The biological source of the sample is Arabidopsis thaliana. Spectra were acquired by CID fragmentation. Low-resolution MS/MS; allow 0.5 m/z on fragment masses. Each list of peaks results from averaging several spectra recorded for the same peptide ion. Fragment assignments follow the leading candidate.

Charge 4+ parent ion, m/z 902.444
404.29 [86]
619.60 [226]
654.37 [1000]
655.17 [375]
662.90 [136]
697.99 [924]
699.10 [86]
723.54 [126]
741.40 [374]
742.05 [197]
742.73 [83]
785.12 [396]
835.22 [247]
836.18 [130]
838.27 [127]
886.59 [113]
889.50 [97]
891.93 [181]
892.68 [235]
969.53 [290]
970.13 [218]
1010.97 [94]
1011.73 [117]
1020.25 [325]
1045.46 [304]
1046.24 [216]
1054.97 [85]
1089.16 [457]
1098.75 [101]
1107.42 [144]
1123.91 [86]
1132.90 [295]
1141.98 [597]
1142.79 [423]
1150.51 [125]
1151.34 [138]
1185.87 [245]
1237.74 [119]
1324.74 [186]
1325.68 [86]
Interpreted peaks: {"654.37": "y9++", "697.99": "y10++", "741.40": "y11++", "785.12": "y12++", "891.93": "y14++", "1141.98": "y19++", "1185.87": "y20++", "404.29": "b1", "1237.74": "b8", "1324.74": "b9", "1020.25": "b16++", "1150.51": "b19++", "1010.97": "b16-H2O++", "1107.42": "b7-NH3 or b18++", "1325.68": "b9 13C"}
First choice: (itraq8)-VTC(cam)SPM(ox)QLSPC(cam)ATAITSSSPPSALC(cam)C(cam)AK(itraq8)
Conf.: probable, 90%
PTMs: an iTRAQ 8-plex tag on the N-terminus, carbamidomethylation on C3, oxidation on M6, carbamidomethylation on C11, carbamidomethylation on C25, carbamidomethylation on C26 and an iTRAQ 8-plex tag on K28; Backbone bonds with an ion: 8 of 27